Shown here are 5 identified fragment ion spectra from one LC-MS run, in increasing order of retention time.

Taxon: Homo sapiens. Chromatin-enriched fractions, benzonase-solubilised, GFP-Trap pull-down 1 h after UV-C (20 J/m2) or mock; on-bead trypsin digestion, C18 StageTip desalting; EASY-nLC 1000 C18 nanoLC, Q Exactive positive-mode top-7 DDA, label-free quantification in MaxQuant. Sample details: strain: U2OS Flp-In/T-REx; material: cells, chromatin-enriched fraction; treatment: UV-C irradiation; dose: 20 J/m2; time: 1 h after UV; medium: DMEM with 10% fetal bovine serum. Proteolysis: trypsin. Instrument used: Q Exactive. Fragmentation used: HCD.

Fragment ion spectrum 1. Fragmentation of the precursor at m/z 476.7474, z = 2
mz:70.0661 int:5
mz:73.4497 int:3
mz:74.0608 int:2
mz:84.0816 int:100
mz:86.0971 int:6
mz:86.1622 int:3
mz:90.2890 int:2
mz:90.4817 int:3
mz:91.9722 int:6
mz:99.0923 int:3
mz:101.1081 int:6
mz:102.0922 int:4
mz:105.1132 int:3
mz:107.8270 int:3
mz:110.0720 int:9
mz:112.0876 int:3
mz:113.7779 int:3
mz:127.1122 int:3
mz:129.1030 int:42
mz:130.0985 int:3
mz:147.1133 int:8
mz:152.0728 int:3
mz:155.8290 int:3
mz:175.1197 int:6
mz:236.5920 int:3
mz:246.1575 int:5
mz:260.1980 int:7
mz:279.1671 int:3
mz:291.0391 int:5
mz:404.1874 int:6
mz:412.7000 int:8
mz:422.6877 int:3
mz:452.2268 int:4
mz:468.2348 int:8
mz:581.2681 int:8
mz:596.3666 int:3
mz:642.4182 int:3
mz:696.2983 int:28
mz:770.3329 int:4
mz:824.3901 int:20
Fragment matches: y1 (175.1197), y3 (452.2268), y4 (581.2681), y5 (696.2983), y6 (824.3901), y6 2+ (412.7000), y6-NH3 2+ (404.1874), a1 (101.1081), precursor-NH3 2+ (468.2348), Imm-K-NH3 (84.0816), Imm-R-NH3 (112.0876)
Best candidate: KKDENYR
Conf.: confident, 99%
Modifications: none
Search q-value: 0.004

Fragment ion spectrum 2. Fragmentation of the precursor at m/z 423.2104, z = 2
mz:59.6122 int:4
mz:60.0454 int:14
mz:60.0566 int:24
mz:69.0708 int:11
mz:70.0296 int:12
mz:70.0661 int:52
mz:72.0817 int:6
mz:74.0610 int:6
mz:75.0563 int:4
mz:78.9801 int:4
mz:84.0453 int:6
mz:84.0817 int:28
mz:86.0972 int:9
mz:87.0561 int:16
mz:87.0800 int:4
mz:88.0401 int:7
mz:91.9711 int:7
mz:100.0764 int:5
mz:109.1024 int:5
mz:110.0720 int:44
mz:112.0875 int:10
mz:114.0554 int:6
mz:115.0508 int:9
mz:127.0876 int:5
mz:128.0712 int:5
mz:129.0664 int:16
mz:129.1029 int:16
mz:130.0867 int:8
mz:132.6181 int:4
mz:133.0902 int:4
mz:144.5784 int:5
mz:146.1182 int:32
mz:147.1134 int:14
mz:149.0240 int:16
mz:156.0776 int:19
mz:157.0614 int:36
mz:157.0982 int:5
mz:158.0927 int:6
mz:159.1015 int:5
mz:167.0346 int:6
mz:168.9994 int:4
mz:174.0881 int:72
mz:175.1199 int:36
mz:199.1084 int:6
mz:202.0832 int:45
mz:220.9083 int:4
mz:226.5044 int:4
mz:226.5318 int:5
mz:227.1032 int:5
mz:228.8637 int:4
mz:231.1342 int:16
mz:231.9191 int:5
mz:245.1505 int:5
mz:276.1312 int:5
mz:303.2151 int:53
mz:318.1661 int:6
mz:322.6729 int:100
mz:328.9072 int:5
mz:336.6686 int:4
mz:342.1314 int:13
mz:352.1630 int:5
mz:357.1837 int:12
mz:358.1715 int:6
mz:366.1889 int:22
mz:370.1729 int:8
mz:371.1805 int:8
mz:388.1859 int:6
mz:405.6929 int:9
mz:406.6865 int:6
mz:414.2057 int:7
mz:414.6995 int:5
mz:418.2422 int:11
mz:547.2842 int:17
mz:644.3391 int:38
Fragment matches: y1 (175.1199), y2 (303.2151), y3 (418.2422), y4 (547.2842), y5 (644.3391), y5 2+ (322.6729), y6 2+ (366.1889), b2 (202.0832), y1-NH3 (158.0927), y6-H2O 2+ (357.1837), a1 (87.0561), a2 (174.0881), precursor-H2O 2+ (414.2057), precursor-NH3 2+ (414.6995), int(PE-CO) (199.1084), int(PE) (227.1032), int(PED) (342.1314), Imm-S (60.0454), Imm-P (70.0661), Imm-E-H2O (84.0453), Imm-K-NH3 (84.0817), Imm-D (88.0401), Imm-R-NH3 (112.0875)
Best candidate: NSPEDKR
Conf.: confident, 99%
Modifications: none
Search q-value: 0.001

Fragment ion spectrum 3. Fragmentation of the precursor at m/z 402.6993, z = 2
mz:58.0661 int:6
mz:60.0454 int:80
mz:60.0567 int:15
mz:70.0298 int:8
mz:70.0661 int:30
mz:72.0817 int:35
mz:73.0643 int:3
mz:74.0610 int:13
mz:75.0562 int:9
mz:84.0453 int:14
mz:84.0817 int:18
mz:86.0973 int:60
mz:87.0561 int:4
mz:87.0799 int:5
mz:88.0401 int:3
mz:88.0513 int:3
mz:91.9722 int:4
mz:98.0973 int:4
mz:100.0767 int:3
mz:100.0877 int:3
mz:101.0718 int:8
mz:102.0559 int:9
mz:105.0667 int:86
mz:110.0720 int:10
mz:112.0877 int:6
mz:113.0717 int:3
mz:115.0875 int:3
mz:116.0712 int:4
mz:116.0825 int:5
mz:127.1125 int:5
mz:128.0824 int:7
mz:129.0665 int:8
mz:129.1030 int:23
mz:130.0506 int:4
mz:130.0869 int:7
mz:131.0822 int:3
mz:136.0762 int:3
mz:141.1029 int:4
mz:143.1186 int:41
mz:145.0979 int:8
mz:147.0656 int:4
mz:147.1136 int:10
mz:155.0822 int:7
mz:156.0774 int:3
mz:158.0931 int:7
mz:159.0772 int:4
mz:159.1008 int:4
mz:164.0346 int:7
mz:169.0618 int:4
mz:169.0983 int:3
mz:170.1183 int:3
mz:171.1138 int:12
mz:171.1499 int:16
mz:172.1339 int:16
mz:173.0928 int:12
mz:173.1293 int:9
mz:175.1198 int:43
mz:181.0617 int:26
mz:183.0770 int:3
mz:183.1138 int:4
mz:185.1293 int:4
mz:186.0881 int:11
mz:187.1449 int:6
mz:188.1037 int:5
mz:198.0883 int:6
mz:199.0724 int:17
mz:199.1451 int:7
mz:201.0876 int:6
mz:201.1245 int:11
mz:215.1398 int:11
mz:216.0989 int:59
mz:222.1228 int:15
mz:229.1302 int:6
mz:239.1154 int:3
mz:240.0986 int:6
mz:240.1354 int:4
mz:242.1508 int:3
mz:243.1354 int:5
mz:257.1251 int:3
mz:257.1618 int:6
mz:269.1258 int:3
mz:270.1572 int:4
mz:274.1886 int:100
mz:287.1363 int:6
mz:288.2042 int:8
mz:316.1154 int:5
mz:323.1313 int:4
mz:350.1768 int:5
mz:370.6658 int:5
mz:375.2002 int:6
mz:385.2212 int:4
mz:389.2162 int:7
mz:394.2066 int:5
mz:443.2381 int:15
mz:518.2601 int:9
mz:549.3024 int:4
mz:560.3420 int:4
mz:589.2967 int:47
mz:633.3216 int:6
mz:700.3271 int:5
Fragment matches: y1 (175.1198), y2 (274.1886), y3 (389.2162), y4 (518.2601), y5 (589.2967), b2 (216.0989), b3 (287.1363), y1-NH3 (158.0931), y2-NH3 (257.1618), y6-NH3 (700.3271), y6-H2O 2+ (350.1768), b2-H2O (198.0883), b2-NH3 (199.0724), b3-H2O (269.1258), a1 (60.0454), a2 (188.1037), int(AED) (316.1154), Imm-V (72.0817), Imm-E-H2O (84.0453), Imm-D (88.0401), Imm-Q (101.0718), Imm-E (102.0559), Imm-R-NH3 (112.0877)
Best candidate: SQAEDVR
Conf.: confident, 98%
Modifications: none
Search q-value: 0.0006

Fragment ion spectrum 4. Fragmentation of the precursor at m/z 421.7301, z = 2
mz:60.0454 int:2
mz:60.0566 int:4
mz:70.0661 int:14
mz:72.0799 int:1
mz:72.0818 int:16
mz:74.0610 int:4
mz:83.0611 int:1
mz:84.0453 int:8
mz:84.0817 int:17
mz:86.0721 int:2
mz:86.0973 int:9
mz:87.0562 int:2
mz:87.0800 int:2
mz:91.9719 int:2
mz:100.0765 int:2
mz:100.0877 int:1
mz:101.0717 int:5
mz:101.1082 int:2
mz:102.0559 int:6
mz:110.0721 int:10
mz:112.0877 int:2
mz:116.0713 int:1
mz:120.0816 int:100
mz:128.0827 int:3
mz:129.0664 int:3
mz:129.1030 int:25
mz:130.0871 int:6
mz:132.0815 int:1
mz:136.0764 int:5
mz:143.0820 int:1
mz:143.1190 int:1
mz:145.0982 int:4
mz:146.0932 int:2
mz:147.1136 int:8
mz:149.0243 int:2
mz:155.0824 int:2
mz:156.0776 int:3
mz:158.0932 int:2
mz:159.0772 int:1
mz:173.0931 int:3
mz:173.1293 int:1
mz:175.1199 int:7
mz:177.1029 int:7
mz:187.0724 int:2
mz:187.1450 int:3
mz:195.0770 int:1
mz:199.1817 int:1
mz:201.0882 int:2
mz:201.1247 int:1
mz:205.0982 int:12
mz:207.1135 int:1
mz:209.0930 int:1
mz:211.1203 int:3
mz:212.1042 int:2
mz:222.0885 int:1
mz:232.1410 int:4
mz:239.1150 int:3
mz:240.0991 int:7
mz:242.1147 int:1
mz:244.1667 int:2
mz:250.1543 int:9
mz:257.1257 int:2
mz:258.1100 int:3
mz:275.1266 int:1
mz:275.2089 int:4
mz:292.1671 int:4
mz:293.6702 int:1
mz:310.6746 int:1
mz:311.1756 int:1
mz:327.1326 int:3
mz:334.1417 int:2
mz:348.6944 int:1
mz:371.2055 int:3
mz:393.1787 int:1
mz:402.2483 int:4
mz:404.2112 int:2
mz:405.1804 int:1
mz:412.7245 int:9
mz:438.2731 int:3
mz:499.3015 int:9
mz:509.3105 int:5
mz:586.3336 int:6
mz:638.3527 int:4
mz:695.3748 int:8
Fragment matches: y1 (147.1136), y2 (275.2089), y3 (438.2731), y4 (509.3105), y5 (638.3527), y6 (695.3748), b2 (205.0982), b3 (334.1417), b4 (405.1804), y1-H2O (129.1030), y1-NH3 (130.0871), y5-H2O 2+ (310.6746), a2 (177.1029), precursor-H2O 2+ (412.7245), int(GEA-H2O) (240.0991), int(GEA) (258.1100), Imm-E-H2O (84.0453), Imm-K-NH3 (84.0817), Imm-K (101.1082), Imm-E (102.0559), Imm-F (120.0816), Imm-Y (136.0764)
Best candidate: FGEAYKK
Conf.: confident, 99%
Modifications: none
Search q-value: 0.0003

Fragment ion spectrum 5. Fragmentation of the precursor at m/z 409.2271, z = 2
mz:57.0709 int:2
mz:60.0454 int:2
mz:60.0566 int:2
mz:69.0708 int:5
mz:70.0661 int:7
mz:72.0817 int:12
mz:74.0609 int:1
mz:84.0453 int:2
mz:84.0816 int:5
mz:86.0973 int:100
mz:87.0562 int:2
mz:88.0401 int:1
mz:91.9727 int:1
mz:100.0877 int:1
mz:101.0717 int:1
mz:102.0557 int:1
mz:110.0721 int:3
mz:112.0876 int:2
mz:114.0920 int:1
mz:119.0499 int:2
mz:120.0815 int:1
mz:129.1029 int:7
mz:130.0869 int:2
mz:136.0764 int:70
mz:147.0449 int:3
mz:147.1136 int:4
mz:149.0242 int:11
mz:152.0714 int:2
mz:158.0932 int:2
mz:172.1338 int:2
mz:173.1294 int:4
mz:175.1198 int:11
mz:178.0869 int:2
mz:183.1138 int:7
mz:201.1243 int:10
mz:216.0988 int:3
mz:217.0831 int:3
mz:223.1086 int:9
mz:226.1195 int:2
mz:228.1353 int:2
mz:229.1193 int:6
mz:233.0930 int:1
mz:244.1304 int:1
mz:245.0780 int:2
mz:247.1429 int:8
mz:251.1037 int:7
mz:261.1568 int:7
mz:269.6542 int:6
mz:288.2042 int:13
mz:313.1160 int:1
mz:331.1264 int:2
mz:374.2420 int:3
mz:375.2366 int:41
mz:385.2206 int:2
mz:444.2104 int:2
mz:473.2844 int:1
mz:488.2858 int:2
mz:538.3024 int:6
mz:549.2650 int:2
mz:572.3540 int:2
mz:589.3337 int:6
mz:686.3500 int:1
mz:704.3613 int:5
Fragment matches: y1 (147.1136), y2 (261.1568), y3 (374.2420), y4 (488.2858), y5 (589.3337), y6 (704.3613), b2 (229.1193), b4 (444.2104), y1-H2O (129.1029), y1-NH3 (130.0869), y2-NH3 (244.1304), y6-H2O (686.3500), a2 (201.1243), int(DTN-H2O) (313.1160), int(DTN) (331.1264), Imm-T (74.0609), Imm-K-NH3 (84.0816), Imm-L/I (86.0973), Imm-N (87.0562), Imm-D (88.0401)
Best candidate: IDTNLNK
Conf.: confident, 99%
Modifications: none
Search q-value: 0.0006